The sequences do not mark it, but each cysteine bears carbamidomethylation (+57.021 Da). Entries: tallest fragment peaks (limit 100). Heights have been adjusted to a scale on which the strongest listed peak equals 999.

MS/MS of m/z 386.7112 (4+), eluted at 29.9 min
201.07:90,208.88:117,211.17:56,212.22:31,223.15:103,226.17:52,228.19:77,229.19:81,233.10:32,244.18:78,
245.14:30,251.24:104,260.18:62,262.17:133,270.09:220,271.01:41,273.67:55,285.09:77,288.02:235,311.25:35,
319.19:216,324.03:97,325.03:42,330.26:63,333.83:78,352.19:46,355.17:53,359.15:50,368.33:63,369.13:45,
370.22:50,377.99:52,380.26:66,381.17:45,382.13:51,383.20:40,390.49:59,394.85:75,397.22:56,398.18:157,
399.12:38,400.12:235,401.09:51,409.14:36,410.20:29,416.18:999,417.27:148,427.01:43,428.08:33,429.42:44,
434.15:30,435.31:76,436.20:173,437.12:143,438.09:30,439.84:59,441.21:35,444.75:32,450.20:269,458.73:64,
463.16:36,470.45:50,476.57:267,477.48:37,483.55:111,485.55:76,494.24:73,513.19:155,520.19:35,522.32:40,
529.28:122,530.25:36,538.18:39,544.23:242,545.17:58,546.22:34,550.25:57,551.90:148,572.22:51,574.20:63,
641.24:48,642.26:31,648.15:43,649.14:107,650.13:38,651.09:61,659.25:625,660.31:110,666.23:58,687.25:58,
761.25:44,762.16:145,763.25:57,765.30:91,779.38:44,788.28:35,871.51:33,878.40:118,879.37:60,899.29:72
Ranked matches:
1. VQTLHGEIHIPGDK (0.99)
PTMs: none | Theoretical neutral mass: 1542.8154 Da | Error: +0.2 ppm | Bond coverage: 9 of 13 | Protein match: 3-phosphoshikimate 1-carboxyvinyltransferase (aroA, P20691) | Neutral mass: 1542.816 Da
Assignments: 262.17 -> y2 | 319.19 -> y3 | 416.18 -> y4 | 208.88 -> y4++ | 529.28 -> y5 | 779.38 -> y7 | 483.55 -> y9++ | 551.90 -> y10++ | 659.25 -> y12++ | 228.19 -> b2 | 765.30 -> b7 | 878.40 -> b8 | 398.18 -> y4-H2O | 399.12 -> y4-H2O M+1 | 417.27 -> y4 M+1 | 530.25 -> y5 M+1 | 879.37 -> b8 M+1

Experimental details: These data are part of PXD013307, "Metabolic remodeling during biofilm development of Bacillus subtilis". Material from Bacillus subtilis subsp. subtilis NCIB 3610 = ATCC 6051 = DSM 10 was analysed. Conditions of this sample: strain: NCIB 3610; material: pellicle biofilm cells; time: 32 h. Peptides were produced with trypsin as the protease. MS/MS fragmentation: HCD. Fragment m/z values are accurate only to about 0.5.